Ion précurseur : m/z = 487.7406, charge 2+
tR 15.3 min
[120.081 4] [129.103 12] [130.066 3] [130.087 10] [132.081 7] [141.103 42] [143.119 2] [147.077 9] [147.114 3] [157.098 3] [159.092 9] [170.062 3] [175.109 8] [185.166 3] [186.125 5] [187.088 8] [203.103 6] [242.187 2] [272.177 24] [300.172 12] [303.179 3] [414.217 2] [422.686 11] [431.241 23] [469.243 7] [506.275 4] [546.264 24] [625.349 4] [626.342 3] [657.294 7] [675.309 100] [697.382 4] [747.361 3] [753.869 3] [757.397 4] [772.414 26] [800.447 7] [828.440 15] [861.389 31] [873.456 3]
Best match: LWEDQGAR
Confidence: near certain
Other possibilities: none close
Molecular formula: C42H63N13O14; Monoisotopic mass: 973.4617 Da; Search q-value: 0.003; Precursor neutral mass: 973.467 Da
Fragment annotation:
675.309	y6
861.389	y7
272.177	a2
546.264	y5
431.241	y4
300.172	b2
422.686	y7-NH3++
159.092	imm. W
657.294	y6-H2O
303.179	y3

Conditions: The sample was prepared from Desulfofundulus sp. TPOSR. Sample conditions: strain: TPOSR (DSM 110707); genome: GCF_011393055.1; material: cells; treatment: methanol (20 mM) as electron donor; time: mid-exponential phase. Enzymatic digestion was performed using trypsin. Data were collected with HCD fragmentation on Orbitrap Exploris 480.